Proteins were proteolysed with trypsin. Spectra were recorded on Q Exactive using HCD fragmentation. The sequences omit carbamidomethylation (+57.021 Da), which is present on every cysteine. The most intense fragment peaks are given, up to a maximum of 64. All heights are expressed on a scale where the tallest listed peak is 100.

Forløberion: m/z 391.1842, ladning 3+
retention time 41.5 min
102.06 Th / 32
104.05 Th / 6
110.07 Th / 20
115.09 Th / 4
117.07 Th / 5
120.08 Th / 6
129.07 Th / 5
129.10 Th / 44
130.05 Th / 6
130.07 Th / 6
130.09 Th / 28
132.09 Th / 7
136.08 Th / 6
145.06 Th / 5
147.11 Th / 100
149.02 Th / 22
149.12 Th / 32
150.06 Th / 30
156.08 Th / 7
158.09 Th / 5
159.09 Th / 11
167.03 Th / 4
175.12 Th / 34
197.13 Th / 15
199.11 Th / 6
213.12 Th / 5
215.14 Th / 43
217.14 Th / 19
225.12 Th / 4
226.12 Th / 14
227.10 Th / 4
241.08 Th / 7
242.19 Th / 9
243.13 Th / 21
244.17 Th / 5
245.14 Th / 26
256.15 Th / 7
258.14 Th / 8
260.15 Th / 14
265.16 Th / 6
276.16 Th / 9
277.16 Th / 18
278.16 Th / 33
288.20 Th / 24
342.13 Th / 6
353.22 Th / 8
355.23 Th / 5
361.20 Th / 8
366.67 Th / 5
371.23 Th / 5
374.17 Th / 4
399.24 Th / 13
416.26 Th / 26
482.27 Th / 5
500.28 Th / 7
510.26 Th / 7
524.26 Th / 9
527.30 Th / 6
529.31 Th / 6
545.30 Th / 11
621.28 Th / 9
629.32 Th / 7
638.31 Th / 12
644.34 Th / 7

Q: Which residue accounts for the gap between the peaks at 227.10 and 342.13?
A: The residue mass of aspartate (D) is 115.03, which matches the gap of 115.03.

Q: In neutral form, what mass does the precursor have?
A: 1170.531 Da [(m/z − 1.00728) × 3].

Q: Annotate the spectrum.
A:
m/z 147.11: y1 +K
m/z 244.17: y2 +P
m/z 529.31: y4 +ER
m/z 265.16: y4^2
m/z 644.34: y5 +D
m/z 227.10: b2 +PE
m/z 342.13: b3 +D
m/z 129.10: y1-H2O
m/z 130.09: y1-NH3
m/z 256.15: y4-H2O^2
m/z 199.11: a2
m/z 102.06: imm. E
m/z 159.09: imm. W

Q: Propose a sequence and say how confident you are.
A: PEDWDERPK (prob. 0.99)

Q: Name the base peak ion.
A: The peak at m/z 147.11 comes from y1, that is, the last residue (K), charge 1+.